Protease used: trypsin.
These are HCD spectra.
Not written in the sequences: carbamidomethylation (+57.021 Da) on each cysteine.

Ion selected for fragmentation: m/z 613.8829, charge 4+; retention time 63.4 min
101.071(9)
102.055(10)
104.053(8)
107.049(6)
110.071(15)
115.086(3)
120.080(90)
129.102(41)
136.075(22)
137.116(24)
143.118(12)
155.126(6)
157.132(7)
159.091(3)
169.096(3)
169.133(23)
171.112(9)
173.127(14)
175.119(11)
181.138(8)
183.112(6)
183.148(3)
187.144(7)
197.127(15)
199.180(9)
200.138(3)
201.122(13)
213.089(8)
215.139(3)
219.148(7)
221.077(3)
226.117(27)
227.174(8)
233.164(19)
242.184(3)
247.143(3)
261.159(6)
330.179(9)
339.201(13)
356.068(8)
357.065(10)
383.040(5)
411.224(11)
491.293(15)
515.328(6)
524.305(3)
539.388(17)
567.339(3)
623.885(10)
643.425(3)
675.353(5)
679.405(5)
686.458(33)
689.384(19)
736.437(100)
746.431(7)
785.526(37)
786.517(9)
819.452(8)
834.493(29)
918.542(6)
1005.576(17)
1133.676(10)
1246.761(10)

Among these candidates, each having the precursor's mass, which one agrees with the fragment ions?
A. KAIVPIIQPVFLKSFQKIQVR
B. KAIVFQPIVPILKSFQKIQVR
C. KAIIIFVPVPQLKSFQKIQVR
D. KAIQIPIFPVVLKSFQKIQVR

C
Matches (b and y ions) = 10 for A, 10 for B, 16 for C and 10 for D.

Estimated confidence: 0.99
Ions assigned: 101.071 = immonium Q | 120.080 = immonium F | 169.133 = internal-VP-CO | 175.119 = y1+ | 183.112 = b2-NH3+ | 197.127 = internal-VP | 199.180 = internal-II-CO | 200.138 = b2+ | 219.148 = internal-FV-CO | 226.117 = internal-PQ | 227.174 = internal-II | 233.164 = internal-IF-CO | 242.184 = internal-LK | 247.143 = internal-FV | 261.159 = internal-IF | 339.201 = internal-PQL | 491.293 = y12+++ | 515.328 = y4+ | 539.388 = b5+ | 567.339 = y9++ | 623.885 = y10++ | 643.425 = y5+ | 679.405 = y11-NH3++ | 686.458 = b6+ | 736.437 = y12++ | 785.526 = b7+ | 834.493 = y14++ | 918.542 = y7+ | 1005.576 = y8+ | 1133.676 = y9+ | 1246.761 = y10+